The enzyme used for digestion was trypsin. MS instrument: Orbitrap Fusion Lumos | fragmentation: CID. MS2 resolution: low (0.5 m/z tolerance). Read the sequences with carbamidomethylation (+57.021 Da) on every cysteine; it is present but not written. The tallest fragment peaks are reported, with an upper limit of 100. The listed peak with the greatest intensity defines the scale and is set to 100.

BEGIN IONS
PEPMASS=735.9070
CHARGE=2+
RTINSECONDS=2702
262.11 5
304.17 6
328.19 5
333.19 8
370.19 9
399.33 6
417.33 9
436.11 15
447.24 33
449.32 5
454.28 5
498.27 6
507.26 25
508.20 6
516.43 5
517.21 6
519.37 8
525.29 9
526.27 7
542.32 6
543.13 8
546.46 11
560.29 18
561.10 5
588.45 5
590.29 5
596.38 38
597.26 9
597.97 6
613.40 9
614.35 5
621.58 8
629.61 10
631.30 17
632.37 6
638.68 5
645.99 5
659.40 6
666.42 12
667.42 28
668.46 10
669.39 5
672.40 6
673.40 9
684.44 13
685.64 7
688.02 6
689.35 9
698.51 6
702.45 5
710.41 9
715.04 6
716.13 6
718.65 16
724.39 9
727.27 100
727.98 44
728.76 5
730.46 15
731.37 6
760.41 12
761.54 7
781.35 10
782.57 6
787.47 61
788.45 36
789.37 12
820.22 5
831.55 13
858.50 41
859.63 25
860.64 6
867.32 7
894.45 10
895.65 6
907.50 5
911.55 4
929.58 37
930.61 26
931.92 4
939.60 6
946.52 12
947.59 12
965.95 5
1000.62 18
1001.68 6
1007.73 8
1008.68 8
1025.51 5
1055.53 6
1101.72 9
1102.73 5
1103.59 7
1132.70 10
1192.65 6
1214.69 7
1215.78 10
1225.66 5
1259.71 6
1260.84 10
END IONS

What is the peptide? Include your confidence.
QQLTAAAGGLLNASR
Reliability: confident, 99%

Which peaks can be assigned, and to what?
262.11 → y2
333.19 → y3
447.24 → y4
560.29 → y5
673.40 → y6
730.46 → y7
787.47 → y8
858.50 → y9
929.58 → y10
1000.62 → y11
1101.72 → y12
1214.69 → y13
370.19 → b3
613.40 → b6
684.44 → b7
454.28 → b4-NH3
525.29 → b5-NH3
596.38 → b6-NH3
666.42 → b7-H2O
667.42 → b7-NH3
724.39 → b8-NH3
781.35 → b9-NH3
894.45 → b10-NH3
1192.65 → b13-NH3
727.27 → p-H2O^2
561.10 → y5 iso1
597.26 → b6-NH3 iso1
614.35 → b6 iso1
668.46 → b7-NH3 iso1
685.64 → b7 iso1
731.37 → y7 iso1
788.45 → y8 iso1
859.63 → y9 iso1
895.65 → b10-NH3 iso1
930.61 → y10 iso1
1001.68 → y11 iso1
1102.73 → y12 iso1